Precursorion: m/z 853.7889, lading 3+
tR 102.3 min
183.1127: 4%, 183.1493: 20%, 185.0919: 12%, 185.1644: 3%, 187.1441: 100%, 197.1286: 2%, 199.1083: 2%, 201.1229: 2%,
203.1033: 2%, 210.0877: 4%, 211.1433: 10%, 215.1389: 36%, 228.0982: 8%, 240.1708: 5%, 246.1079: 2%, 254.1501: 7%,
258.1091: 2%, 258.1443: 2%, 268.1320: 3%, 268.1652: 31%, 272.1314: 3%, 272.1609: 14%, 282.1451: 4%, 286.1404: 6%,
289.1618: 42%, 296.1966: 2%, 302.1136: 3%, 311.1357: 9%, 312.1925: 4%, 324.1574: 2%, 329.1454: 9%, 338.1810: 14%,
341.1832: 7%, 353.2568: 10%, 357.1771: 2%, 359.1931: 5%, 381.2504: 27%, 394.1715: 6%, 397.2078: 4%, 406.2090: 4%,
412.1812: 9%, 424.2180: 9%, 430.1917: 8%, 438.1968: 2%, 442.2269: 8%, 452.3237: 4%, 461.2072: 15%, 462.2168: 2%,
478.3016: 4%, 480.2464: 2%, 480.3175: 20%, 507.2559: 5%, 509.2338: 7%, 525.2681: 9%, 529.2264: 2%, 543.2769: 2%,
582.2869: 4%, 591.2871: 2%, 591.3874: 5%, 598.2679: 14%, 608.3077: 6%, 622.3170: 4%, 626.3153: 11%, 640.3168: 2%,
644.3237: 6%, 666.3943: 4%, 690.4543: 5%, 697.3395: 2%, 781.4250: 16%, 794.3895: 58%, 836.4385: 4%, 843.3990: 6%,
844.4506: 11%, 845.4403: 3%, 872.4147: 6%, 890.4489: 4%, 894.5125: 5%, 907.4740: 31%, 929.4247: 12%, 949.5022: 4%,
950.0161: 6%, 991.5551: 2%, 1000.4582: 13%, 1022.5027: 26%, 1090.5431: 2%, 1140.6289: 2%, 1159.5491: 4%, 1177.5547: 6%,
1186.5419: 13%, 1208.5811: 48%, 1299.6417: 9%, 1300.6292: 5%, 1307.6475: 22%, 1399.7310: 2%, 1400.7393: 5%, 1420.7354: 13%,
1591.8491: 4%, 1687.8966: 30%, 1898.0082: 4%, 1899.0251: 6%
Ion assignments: 183.1493 -> int(PI-CO) | 185.0919 -> int(TT-H2O) | 187.1441 -> a2 | 197.1286 -> b2-H2O | 199.1083 -> int(TP) | 203.1033 -> int(TT) | 211.1433 -> int(PI) | 215.1389 -> b2 | 228.0982 -> int(GST-H2O) | 246.1079 -> int(GST) | 254.1501 -> b3-H2O | 258.1443 -> int(LGS) | 268.1652 -> int(IPG) | 272.1314 -> y2-NH3 | 272.1609 -> b3 | 289.1618 -> y2 | 302.1136 -> int(WD) | 312.1925 -> int(TPI) | 341.1832 -> b4-H2O | 359.1931 -> b4 | 381.2504 -> int(IPGL) | 442.2269 -> b5-H2O | 461.2072 -> y4 | 478.3016 -> int(PIPGL) | 480.3175 -> int(PGLLV) | 543.2769 -> b6-H2O | 591.3874 -> int(PIPGLL) | 598.2679 -> y5 | 644.3237 -> b7-H2O | 666.3943 -> int(PGLLVW) | 697.3395 -> y6 | 794.3895 -> y7 | 844.4506 -> y15++ | 890.4489 -> y8-NH3 | 907.4740 -> y8 | 1022.5027 -> y9 | 1208.5811 -> y10 | 1307.6475 -> y11 | 1420.7354 -> y12 | 1687.8966 -> y15 | 1898.0082 -> y17 | 1899.0251 -> y17 isotope
Top hit: TLGSTTTPIPGLLVWDLPVHGDNR [0.99]
Modifications: none; Mass error: -1.7 ppm; Intensity explained: 68%; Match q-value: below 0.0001; Precursor neutral mass: 2558.345 Da

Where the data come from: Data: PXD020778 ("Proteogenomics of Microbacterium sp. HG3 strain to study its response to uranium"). The origin of the sample is Microbacterium sp. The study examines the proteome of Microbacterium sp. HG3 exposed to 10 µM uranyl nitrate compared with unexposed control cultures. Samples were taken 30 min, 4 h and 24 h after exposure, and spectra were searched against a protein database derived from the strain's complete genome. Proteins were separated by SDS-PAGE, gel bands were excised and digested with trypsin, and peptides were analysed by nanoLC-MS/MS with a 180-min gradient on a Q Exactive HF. Protease for the digest: trypsin. The data come from Q Exactive HF.